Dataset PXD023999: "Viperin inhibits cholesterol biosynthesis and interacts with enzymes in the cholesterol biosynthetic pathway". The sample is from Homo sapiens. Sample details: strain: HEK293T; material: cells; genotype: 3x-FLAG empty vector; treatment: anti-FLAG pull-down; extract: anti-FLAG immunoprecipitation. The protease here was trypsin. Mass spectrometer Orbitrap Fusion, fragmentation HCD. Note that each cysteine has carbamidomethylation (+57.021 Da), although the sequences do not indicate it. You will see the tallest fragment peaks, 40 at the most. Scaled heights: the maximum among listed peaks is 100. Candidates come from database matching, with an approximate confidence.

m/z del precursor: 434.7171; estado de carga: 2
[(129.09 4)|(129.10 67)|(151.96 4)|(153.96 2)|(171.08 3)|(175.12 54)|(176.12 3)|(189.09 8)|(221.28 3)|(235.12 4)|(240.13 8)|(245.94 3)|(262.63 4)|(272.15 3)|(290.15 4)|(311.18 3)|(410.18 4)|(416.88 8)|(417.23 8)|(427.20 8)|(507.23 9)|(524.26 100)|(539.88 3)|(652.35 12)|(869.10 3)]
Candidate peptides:
#1 SEKPHDR (99%)
Mods: none
Error: -0.3 ppm
Explained intensity: 63%
Cleavages seen: 5 of 6
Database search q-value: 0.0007
Taxon: Homo sapiens
Measured neutral mass: 867.420 Da
Order not fixed by the main ion series: S1-E2
Matched peaks:
y4: 524.26
y1: 175.12
y5: 652.35
y4-17: 507.23
y3: 427.20
a2: 189.09
y2: 290.15
internal PH: 235.12
y4^2: 262.63
y3-17: 410.18